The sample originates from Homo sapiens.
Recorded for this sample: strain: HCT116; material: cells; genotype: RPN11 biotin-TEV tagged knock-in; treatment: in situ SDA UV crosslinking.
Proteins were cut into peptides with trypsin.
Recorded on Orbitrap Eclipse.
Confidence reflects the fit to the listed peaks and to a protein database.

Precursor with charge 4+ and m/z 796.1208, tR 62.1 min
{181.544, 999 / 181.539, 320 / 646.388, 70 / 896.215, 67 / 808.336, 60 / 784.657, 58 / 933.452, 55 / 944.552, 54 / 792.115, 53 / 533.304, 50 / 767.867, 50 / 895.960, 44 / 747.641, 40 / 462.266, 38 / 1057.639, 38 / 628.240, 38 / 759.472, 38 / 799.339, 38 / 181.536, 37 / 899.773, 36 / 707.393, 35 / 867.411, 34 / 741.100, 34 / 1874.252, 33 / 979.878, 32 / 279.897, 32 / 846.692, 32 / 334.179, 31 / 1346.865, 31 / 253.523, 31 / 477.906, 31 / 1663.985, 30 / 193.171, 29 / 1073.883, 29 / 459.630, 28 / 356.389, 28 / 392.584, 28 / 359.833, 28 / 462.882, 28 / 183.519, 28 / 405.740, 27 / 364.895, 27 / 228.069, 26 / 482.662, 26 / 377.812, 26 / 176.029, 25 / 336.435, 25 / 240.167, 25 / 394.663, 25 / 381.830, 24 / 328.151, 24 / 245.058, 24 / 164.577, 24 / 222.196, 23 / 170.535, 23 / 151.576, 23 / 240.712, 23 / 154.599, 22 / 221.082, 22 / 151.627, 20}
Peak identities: y6 (646.39), b22^3 (808.34), b21^3 (784.66), y9 (944.55), y5 (533.30), y4 (462.27), y10 (1057.64), y7 (759.47), y20^3 (707.39)
First choice: DGC[Carbamidomethyl]MHC[Carbamidomethyl]DADGLHSLSYHPALNAILAVTSR - 90%
Calculated mass: 3180.4539 Da
Intensity explained: 13%
Cleavages seen: 8 of 28
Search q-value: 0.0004
Source protein: Dual E2 ubiquitin-conjugating enzyme/E3 ubiquitin-protein ligase BIRC6 (BIRC6, Q9NR09)
Position in protein: 60-88
Organism: Homo sapiens
Neutral mass: 3180.454 Da
Residues the ladder does not order: D1-D9, G10-A19, V26-R29